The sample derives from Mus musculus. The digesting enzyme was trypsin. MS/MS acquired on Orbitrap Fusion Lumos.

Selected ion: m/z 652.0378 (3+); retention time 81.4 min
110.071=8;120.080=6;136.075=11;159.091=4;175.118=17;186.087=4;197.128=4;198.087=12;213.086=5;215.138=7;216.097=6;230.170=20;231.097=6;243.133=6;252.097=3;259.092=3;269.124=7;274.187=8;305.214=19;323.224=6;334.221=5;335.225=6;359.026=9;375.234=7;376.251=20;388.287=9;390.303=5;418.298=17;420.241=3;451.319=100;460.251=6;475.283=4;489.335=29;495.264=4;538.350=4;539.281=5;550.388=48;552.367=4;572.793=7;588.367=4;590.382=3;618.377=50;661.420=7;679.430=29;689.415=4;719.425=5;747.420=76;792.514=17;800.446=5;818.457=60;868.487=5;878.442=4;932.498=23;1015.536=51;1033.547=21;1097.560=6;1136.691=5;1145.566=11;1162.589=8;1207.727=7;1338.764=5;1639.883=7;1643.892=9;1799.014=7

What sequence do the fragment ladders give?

Converting the precursor at m/z 652.0378 (3+) to neutral mass gives 1953.092 Da.

Reading from the C-terminal end, the y series starts at water plus a proton (19.018):
y1 451.319: +432.301 = K(+304.21)
y2 550.388: +99.069 = V
y3 679.430: +129.042 = E
y4 792.514: +113.084 = L/I
End of the y ladder to MH+: 1161.58 = a gap, not read here

Reading from the N-terminal end, the b series starts at a proton (1.007):
b1 376.251: +375.244 = A with the terminal +304.21
b2 489.335: +113.084 = L/I
b3 618.377: +129.042 = E
b4 747.420: +129.043 = E
b5 818.457: +71.037 = A
b6 932.498: +114.041 = N
b7 1033.547: +101.049 = T
b8 1162.589: +129.042 = E

Peptide matched to the spectrum: [TMTpro]-ALEEANTELEVK[TMTpro], computed mass 1953.092 Da. The ladders do not distinguish L from I.

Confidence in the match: secure, 99%
Peak annotations:
y1: 451.32
y2: 550.39
y3: 679.43
y4: 792.51
b1: 376.25
b2: 489.34
b3: 618.38
b4: 747.42
b5: 818.46
b6: 932.50
b7: 1033.55
b8: 1162.59
y3-H2O: 661.42
b5-H2O: 800.45
b7-H2O: 1015.54
b8-NH3: 1145.57
a3: 590.38
a4: 719.43
internal-AN: 186.09
internal-NT-H2O: 198.09
internal-TE-H2O: 213.09
internal-LE-CO: 215.14
internal-NT: 216.10
internal-TE: 231.10
internal-LE: 243.13
internal-EE: 259.09
cleaved tag: 305.21